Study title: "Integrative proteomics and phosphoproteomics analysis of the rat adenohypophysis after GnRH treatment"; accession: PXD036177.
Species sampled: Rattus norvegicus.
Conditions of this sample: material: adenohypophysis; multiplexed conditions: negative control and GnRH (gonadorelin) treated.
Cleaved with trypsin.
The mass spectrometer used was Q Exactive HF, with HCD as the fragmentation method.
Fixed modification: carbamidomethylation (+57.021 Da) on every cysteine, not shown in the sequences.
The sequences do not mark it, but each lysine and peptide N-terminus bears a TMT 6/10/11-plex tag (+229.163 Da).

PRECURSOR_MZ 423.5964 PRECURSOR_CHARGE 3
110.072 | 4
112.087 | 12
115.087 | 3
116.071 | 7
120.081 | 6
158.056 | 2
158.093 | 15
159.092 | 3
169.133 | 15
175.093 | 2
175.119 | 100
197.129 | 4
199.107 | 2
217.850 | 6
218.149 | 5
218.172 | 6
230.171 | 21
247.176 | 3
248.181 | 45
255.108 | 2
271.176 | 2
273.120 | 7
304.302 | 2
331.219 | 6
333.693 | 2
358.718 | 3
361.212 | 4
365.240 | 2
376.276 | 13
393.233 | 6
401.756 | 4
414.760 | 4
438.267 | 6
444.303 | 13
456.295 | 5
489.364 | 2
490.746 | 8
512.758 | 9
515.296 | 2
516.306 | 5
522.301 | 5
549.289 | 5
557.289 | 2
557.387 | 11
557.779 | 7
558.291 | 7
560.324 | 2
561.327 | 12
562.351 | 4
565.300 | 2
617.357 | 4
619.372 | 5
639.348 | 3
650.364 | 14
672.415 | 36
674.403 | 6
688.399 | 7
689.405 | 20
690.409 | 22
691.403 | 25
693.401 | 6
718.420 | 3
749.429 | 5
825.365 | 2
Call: AHLDNLK
Match confidence: probable
Alternative assignments: -
Calculated mass: 1267.7654 Da | Intensity explained: 8% | Bond coverage: 4 of 6 | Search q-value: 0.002 | Precursor neutral mass: 1267.767 Da | Residues the ladder does not order: A1-H2, L3-D4
Peak assignments: immonium H (110.072) | cleaved tag (230.171) | b4²⁺ (333.693) | y1 (376.276) | b2 (438.267) | y2 (489.364)